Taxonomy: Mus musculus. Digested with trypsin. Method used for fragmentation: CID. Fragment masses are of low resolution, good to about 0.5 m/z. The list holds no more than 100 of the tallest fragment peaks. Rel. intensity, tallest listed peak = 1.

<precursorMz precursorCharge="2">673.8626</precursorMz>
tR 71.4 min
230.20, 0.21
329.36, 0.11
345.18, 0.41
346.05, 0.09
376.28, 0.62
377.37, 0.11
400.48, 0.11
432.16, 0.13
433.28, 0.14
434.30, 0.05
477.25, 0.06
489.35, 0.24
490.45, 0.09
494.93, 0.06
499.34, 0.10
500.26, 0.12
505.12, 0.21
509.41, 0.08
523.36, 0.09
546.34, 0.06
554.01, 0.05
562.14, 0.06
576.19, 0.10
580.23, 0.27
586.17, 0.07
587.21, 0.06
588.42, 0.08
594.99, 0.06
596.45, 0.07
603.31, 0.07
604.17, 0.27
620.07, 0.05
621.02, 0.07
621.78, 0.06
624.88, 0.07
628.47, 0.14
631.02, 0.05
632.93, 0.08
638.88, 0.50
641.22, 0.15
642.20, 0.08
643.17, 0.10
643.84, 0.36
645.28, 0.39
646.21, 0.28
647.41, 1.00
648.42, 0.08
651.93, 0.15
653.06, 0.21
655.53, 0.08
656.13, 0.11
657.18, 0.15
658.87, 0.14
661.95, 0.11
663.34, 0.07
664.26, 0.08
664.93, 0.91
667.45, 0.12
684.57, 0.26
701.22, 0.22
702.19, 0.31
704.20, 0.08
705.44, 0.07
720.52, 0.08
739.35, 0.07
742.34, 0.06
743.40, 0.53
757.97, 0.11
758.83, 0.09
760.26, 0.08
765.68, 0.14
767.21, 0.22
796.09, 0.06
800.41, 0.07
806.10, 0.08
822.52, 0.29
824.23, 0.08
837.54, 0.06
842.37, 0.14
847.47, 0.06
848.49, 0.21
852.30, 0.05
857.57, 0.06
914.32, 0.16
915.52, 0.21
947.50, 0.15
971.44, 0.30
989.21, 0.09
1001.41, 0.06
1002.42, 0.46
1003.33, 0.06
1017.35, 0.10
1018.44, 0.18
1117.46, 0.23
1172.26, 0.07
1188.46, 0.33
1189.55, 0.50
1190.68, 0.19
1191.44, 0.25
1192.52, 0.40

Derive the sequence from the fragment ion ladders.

With a charge of 2+, the precursor at m/z 673.8626 amounts to 1345.711 Da as a neutral molecule.

y fragments, read from the C-terminus, starting with one water and one proton (19.018):
y1 376.28: +357.26 = K(+229.16)
y2 523.36: +147.08 = F
y3 580.23: +56.87 = G
y4 743.40: +163.17 = Y
y5 842.37: +98.97 = V
y6 1002.42: +160.05 = C(+57.02)
MH+ exceeds the last y ion by 344.30, corresponding to D with the terminal +229.16

The b series is read from the N-terminus and starts from a proton (1.007):
b1 345.18: +344.17 = D with the terminal +229.16
b2 505.12: +159.94 = C(+57.02)
b3 604.17: +99.05 = V
b4 767.21: +163.04 = Y
b5 824.23: +57.02 = G
b6 971.44: +147.21 = F
Last b ion to whole peptide (MH+, less water): 357.27 = K(+229.16)

Result: [+229.1629]-DC[+57.0215]VYGFK[+229.1629], 1345.711 Da (calculated).

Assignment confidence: 99%
Labelled peaks: 664.93 -> precursor-H2O(2+), 376.28 -> y1, 743.40 -> y4, 1002.42 -> y6, 345.18 -> b1, 971.44 -> b6, 580.23 -> y3, 604.17 -> b3, 767.21 -> b4, 505.12 -> b2, 842.37 -> y5, 377.37 -> y1 M+1, 576.19 -> a3, 523.36 -> y2, 824.23 -> b5, 739.35 -> a4, 586.17 -> b3-H2O, 477.25 -> a2, 1003.33 -> y6 M+1